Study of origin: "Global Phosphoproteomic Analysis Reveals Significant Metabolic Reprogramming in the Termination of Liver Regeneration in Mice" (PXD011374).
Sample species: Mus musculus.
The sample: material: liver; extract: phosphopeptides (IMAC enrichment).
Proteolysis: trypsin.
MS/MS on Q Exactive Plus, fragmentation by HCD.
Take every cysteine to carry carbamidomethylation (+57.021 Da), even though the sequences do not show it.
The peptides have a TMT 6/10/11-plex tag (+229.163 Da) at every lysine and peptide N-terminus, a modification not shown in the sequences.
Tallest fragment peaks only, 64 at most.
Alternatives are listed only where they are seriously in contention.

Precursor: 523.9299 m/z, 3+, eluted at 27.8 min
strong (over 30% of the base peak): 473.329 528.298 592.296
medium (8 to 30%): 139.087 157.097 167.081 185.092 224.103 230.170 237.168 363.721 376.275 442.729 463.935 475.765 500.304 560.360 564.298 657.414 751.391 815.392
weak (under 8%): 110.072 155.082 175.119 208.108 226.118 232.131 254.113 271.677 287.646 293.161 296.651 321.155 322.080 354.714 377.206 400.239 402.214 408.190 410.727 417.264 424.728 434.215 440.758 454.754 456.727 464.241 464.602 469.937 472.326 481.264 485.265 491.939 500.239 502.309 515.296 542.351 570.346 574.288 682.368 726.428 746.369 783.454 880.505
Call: M[Oxidation]SQPGS[Phospho]PSPK (99%)
Molecular formula: C58[13C]8H111N14[15N]2O23PS
Matched intensity: 67%
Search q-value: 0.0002
From protein: Chromodomain-helicase-DNA-binding protein 4 (Chd4, Q6PDQ2)
Protein positions: 1523-1532
Organism: Mus musculus
Precursor neutral mass: 1568.768 Da
Marked peaks: y1 376.275 | y2 473.329 | y2^2+ 237.168 | y3 560.360 | y4 657.414 | b1 377.206 | b2 464.241 | b3 592.296 | b5 746.369 | y3-H2O 542.351 | y3-H2O^2+ 271.677 | y5-H3PO4 726.428 | y5-H3PO4^2+ 363.721 | y6-H3PO4 783.454 | y7-H3PO4 880.505 | y7-H3PO4^2+ 440.758 | b2-CH4SO 400.239 | b3-CH4SO 528.298 | b3-H2O 574.288 | b5-CH4SO 682.368 | b6-H3PO4 815.392 | a3 564.298 | int. PG 155.082 | int. PS-CO 157.097 | int. PS-H2O 167.081 | int. PS 185.092 | int. QP 226.118 | int. PGS[Phospho] 322.080 | intact tag 230.170